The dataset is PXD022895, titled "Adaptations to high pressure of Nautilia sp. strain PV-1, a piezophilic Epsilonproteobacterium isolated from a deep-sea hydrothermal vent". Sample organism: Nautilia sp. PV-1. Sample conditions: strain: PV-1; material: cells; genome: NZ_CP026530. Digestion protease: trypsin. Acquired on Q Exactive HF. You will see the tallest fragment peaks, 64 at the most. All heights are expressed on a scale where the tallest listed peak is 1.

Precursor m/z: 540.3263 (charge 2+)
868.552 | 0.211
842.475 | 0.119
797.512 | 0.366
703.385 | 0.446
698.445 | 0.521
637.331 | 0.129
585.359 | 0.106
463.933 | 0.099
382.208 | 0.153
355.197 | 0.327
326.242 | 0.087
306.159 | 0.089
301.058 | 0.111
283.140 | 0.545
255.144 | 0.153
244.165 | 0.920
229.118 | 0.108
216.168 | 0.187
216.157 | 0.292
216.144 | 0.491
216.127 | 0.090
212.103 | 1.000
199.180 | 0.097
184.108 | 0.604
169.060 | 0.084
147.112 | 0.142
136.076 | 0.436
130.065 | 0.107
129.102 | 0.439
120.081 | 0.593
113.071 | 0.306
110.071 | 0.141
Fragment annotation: [(147.11, "y(1)"), (244.17, "y(2)"), (585.36, "y(5)"), (698.45, "y(6)"), (797.51, "y(7)"), (868.55, "y(8)"), (212.10, "b(2)"), (283.14, "b(3)"), (382.21, "b(4)"), (129.10, "y(1)-H2O"), (355.20, "y(3)-H2O"), (113.07, "a(1)"), (184.11, "a(2)"), (255.14, "a(3)"), (229.12, "internal VE"), (326.24, "internal VLL")]
Candidate sequences:
- [Delta:H(2)C(2)]-NAAVLLVEPK, 85%
- other, 15%
Calculated mass: 1078.6386 Da; Mass error: -0.6 ppm; Explained intensity: 63%; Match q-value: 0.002; Precursor neutral mass: 1078.638 Da